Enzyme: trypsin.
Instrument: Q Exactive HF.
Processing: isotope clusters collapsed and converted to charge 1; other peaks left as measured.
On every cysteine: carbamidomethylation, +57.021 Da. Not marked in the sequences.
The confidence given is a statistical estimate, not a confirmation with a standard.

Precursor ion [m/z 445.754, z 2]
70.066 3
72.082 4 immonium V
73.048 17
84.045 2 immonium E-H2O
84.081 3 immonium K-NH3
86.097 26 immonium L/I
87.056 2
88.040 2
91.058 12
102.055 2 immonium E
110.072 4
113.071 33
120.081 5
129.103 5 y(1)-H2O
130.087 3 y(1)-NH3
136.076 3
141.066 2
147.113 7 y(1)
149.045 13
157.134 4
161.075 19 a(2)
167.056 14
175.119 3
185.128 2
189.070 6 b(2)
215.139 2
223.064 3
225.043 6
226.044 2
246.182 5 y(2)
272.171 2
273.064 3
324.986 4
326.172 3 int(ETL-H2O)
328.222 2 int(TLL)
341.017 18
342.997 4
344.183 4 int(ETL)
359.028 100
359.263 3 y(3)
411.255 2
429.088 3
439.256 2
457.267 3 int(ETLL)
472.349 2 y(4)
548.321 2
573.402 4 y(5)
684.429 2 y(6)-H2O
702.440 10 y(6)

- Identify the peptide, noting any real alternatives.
  GMETLLVK [firm, 99%]